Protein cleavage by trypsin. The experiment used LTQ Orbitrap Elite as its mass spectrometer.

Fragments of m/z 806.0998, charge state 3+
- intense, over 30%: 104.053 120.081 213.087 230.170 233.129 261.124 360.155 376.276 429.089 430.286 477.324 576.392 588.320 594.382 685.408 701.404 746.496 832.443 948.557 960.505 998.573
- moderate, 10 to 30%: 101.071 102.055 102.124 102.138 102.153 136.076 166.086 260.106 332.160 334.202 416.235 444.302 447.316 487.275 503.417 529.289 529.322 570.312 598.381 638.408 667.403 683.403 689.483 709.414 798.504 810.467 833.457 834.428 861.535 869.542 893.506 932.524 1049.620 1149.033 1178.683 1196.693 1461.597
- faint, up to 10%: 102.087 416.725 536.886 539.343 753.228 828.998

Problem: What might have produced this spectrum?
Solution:
1) [+229.1629]-DAATIMQPYFTSN[+0.9840]GLVTK[+229.1629] (prob. 99%)

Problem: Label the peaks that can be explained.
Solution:
101.071 → Q immonium
104.053 → M immonium
120.081 → F immonium
136.076 → Y immonium
230.170 → intact tag
233.129 → int. PY-28
260.106 → int. MQ
261.124 → int. PY
376.276 → y1
416.235 → b2
477.324 → y2
487.275 → b3
570.312 → b4-18
576.392 → y3
588.320 → b4
689.483 → y4
701.404 → b5
746.496 → y5
832.443 → b6
861.535 → y6
948.557 → y7
960.505 → b7

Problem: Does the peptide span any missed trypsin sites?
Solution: No missed cleavages.

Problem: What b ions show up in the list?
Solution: b2, b3, b4, b5, b6 and b7.

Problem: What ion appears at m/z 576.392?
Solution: What appears at m/z 576.392 is y3, namely the last 3 residues (VTK), charge 1+.